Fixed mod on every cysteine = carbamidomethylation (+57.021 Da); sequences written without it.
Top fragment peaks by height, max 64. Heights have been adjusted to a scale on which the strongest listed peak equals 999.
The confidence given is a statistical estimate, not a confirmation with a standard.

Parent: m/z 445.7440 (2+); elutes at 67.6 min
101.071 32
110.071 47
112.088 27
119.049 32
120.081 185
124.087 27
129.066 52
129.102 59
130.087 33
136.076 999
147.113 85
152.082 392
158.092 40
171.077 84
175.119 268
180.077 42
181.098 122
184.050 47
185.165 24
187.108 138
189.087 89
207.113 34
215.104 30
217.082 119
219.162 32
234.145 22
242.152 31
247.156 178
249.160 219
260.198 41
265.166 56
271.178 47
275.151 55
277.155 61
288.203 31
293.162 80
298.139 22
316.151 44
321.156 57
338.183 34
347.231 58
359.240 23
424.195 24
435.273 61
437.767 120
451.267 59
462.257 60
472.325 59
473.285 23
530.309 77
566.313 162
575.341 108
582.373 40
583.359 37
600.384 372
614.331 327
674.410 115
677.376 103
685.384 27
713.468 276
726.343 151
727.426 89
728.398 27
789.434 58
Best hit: TDVLDSLK (confidence 90%)
Elemental formula: C38H67N9O15
Precursor mass error: -2.5 ppm
Source protein: alanine transaminase (A0A8R2LY49)
Protein's organism: Bombyx mori
Precursor neutral mass: 889.473 Da
Peaks accounted for: b2 at 217.082, y6 at 674.410, y5 at 575.341, a2 at 189.087, y1 at 147.113, y4 at 462.257, y1-H2O at 129.102, y3 at 347.231, y7 at 789.434, b3 at 316.151, y2 at 260.198, y1-NH3 at 130.087, b3-H2O at 298.139

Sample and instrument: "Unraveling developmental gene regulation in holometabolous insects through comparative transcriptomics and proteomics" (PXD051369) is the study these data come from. The sample was obtained from Bombyx mori. Protease for the digest: trypsin. Fragment spectra were generated by HCD and measured on Orbitrap Exploris 480.